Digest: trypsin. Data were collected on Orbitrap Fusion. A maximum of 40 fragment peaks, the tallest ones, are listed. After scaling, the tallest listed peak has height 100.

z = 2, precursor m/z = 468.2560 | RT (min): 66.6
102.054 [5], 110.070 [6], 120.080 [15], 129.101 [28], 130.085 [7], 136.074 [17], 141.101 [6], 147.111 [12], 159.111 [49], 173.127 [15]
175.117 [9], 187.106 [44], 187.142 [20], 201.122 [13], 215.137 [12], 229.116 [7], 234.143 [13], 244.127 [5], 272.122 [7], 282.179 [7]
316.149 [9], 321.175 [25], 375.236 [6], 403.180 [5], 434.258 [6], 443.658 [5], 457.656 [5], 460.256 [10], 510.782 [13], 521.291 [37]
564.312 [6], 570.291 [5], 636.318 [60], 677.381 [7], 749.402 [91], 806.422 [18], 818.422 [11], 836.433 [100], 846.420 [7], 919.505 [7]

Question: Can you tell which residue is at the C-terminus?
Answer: It is lysine (K).

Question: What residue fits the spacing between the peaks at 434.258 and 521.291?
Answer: It works out to 87.033, which fits serine (S) (residue mass 87.032).

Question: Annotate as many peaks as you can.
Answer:
* 147.111 = y(1) +K
* 234.143 = y(2) +S
* 321.175 = y(3) +S
* 434.258 = y(4) +L
* 521.291 = y(5) +S
* 636.318 = y(6) +D
* 749.402 = y(7) +L
* 836.433 = y(8) +S
* 187.106 = b(2) +VS
* 129.101 = y(1)-H2O
* 130.085 = y(1)-NH3
* 818.422 = y(8)-H2O
* 282.179 = b(3)-H2O
* 159.111 = a(2)
* 173.127 = int(SL-CO)
* 201.122 = int(SL)
* 229.116 = int(LD)
* 316.149 = int(SLD)
* 403.180 = int(SLDS)

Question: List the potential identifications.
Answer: VSLDSLSSK
Match confidence: 99%